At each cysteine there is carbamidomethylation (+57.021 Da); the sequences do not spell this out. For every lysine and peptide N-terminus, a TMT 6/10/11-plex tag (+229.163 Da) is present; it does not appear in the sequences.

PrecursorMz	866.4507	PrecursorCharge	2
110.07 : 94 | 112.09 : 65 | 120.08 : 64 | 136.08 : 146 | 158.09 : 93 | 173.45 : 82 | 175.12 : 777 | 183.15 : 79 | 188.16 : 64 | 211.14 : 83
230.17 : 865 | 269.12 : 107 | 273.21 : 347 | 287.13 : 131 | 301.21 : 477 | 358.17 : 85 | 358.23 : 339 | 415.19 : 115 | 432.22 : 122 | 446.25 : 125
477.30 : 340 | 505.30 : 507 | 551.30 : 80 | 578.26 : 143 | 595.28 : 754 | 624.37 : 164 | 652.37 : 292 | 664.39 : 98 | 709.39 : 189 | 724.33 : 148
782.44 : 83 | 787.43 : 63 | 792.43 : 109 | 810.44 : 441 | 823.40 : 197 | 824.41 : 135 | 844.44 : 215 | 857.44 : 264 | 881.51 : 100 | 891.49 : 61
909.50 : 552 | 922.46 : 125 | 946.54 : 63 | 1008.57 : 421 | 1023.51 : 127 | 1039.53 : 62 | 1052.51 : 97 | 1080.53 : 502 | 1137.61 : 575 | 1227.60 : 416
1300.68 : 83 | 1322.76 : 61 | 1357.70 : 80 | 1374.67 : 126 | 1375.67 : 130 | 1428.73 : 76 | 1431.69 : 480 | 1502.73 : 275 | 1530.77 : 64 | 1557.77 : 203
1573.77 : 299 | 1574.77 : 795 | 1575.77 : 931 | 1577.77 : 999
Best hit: AGFFGTVVEYGAER
Confidence: almost certain
PTMs: only the fixed ones
Chemical formula: C77[13C]4H119N18[15N]O23
Calculated mass: 1730.8831 Da
Error: +2.2 ppm
From protein: DnaJ homolog subfamily C member 11 (DNAJC11, Q9NVH1)
Residues: 328-341
Residues the ladder does not order: none
Assigned peaks:
R-17 immonium 112.09
F immonium 120.08
Y immonium 136.08
y1-17 158.09
y1 175.12
cleaved tag 230.17
a1 273.21
y2-17 287.13
b1 301.21
y3-17 358.17
b2 358.23
y4-17 415.19
y4 432.22
a3 477.30
b3 505.30
y5-17 578.26
y5 595.28
a4 624.37
b4 652.37
b5 709.39
y6 724.33
a6 782.44
b6-18 792.43
b6 810.44
y7 823.40
parent-18^2 857.44
a7 881.51
b7-18 891.49
b7 909.50
y8 922.46
b8 1008.57
y9 1023.51
y10 1080.53
b9 1137.61
y11 1227.60
b10 1300.68
b11 1357.70
y12 1374.67
y12 iso1 1375.67
b12 1428.73
y13 1431.69
b13 1557.77

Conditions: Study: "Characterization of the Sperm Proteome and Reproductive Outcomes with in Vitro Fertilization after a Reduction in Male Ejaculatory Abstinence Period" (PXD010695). Sampled organism(s): Homo sapiens. Recorded for this sample: material: sperm from semen; clinical group: normal. The proteins underwent trypsin digestion. Fragmentation by HCD; spectra measured on Orbitrap Fusion.